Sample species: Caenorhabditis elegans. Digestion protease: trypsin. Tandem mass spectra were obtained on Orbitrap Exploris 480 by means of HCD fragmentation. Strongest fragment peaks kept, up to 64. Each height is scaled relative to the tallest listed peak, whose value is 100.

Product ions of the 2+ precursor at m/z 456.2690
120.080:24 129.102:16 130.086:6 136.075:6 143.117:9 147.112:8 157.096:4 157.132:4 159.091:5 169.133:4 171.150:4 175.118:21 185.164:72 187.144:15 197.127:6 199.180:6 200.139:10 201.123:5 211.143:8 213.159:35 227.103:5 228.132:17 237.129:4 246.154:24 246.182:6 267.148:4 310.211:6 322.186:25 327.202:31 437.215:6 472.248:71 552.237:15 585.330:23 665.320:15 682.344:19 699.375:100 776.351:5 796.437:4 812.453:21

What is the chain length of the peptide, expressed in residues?
The peptide has 8 residues.

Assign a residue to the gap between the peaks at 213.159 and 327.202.
The gap amounts to 114.043; the matching residue is asparagine (N) at residue mass 114.043.

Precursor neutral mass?
In daltons, 910.523, from (m/z − 1.00728) × 2.

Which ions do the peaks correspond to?
175.12,y1 +R
246.15,y2 +A
472.25,y4 +PE
585.33,y5 +L
699.38,y6 +N
812.45,y7 +L
213.16,b2 +VL
327.20,b3 +N
682.34,y6-17
185.16,a2
200.14,int(LN-28)
211.14,int(LP)
227.10,int(PE)
228.13,int(LN)

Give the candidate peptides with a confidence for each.
VLNLPEAR
Estimated probability: 0.99

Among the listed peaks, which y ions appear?
y1, y2, y4, y5, y6 and y7.